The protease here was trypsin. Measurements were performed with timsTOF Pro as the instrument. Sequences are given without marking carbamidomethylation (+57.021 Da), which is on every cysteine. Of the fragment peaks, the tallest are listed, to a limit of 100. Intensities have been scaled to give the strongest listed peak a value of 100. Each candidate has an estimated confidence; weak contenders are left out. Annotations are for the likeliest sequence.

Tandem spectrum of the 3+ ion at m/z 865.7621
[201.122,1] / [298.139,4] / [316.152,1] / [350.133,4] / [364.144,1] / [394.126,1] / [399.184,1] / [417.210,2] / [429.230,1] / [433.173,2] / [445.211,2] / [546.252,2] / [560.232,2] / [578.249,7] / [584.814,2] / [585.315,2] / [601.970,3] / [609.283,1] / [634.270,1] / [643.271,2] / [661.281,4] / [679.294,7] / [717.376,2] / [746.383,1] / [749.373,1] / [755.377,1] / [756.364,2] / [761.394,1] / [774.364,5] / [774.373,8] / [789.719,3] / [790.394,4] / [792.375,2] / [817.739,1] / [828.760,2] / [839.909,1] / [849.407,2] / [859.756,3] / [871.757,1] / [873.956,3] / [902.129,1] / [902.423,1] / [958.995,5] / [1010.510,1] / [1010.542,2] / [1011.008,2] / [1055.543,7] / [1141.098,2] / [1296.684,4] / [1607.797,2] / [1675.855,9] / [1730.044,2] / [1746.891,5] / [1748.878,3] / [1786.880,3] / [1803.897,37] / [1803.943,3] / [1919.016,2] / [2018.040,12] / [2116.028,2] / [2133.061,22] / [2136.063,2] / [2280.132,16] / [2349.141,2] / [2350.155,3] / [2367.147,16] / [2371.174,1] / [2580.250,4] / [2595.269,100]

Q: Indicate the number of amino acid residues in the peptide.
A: A total of 24 residues.

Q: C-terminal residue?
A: R (arginine).

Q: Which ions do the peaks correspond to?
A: {"1055.54": "y8", "584.81": "y9^2 +L", "1296.68": "y11 +GA", "717.38": "y12^2 +H", "1675.86": "y15 +ANG", "1746.89": "y16 +A", "873.96": "y16^2", "1803.90": "y17 +G", "959.00": "y18^2 +I", "2018.04": "y19 +T", "2133.06": "y20 +D", "2280.13": "y21 +F", "2367.15": "y22 +S", "316.15": "b3 +DLS", "578.25": "b5 +FD", "679.29": "b6 +T", "792.38": "b7 +I", "849.41": "b8 +G", "1786.88": "y17-17", "2116.03": "y20-17", "2349.14": "y22-18", "2350.16": "y22-17", "298.14": "b3-18", "445.21": "b4-18", "560.23": "b5-18", "661.28": "b6-18", "774.36": "b7-18", "902.42": "b9-18", "201.12": "a2", "859.76": "p-18^3", "2595.27": "p", "350.13": "internal SFD", "585.32": "y9^2 M+1"}

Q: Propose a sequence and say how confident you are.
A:
1) DLSFDTIGAANGHGALPHYRPTER (confidence 0.99)

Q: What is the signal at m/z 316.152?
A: Peak at m/z 316.152, assigned b3: the first 3 residues (DLS), charge 1+.

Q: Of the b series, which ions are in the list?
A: b3, b5, b6, b7 and b8.

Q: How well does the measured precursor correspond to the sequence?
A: Using the theoretical m/z of 865.7615, one obtains an error of +0.7 ppm.

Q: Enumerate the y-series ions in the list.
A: y8, y9, y11, y12, y15, y16, y17, y18, y19, y20, y21 and y22.